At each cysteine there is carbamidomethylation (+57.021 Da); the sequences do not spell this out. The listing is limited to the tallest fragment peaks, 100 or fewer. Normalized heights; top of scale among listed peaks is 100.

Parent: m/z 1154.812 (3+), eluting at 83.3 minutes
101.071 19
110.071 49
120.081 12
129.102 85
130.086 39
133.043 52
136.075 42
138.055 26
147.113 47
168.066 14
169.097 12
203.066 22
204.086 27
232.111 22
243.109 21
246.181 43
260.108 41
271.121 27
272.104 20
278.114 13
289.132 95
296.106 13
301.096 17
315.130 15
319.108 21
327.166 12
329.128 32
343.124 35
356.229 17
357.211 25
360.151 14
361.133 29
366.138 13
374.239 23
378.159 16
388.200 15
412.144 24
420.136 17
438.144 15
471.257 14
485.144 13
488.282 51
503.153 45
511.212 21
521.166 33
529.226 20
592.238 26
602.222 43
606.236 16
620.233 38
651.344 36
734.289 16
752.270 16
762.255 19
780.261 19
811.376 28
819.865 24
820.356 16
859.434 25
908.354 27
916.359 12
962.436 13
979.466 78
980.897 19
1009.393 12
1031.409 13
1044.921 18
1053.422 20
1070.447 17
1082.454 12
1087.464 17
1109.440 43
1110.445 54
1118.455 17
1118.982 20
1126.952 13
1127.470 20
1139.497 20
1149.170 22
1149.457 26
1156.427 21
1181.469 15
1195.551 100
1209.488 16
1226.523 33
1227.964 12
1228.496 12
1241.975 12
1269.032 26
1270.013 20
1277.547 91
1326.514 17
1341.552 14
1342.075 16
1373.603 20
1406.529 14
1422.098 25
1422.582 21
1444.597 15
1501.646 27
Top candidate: SDGTCVCKPGFGGPNCEHGAFSCPACYNQVK at M+1
Conf.: 90%
Mods: only the fixed ones; Explained intensity: 68%; Bonds covered: 20 of 30; Measured neutral mass: 3461.414 Da (M+1 peak); Stretches of unproven order: S1-D2, G3-T4, P9-F11, G12-E17, P24-A25
Peak annotations: 147.113 is y1, 246.181 is y2, 374.239 is y3, 488.282 is y4, 651.344 is y5, 811.376 is y6, 979.466 is y8, 1139.497 is y9, 1226.523 is y10, 1373.603 is y11, 1501.646 is y13, 819.865 is y14^2, 1126.952 is y20^2, 1277.547 is y23^2, 203.066 is b2, 361.133 is b4, 521.166 is b5, 620.233 is b6, 780.261 is b7, 908.354 is b8, 1209.488 is b11, 980.897 is b18^2, 1009.393 is b19^2, 1044.921 is b20^2, 1118.455 is b21^2, 1241.975 is b23^2, 129.102 is y1-18, 130.086 is y1-17, 356.229 is y3-18, 357.211 is y3-17, 471.257 is y4-17, 962.436 is y8-17, 1269.032 is y23-17^2, 343.124 is b4-18, 503.153 is b5-18, 602.222 is b6-18, 762.255 is b7-18, 1109.440 is b21-18^2, 592.238 is a6, 752.270 is a7, 169.097 is internal PA, 232.111 is internal CV-28, 243.109 is internal NQ, 260.108 is internal CV, 278.114 is internal YN, 289.132 is internal CK, 301.096 is internal GTC-18, 319.108 is internal GTC, 329.128 is internal CPA, 388.200 is internal VCK, 420.136 is internal CVC, 438.144 is internal CYN, 606.236 is internal PACYN, 734.289 is internal PACYNQ, 101.071 is Imm-Q, 110.071 is Imm-H, 120.081 is Imm-F, 133.043 is Imm-C(cam), 136.075 is Imm-Y

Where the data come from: This sample is of Homo sapiens origin. The protease here was trypsin. Which fragmentation method? HCD.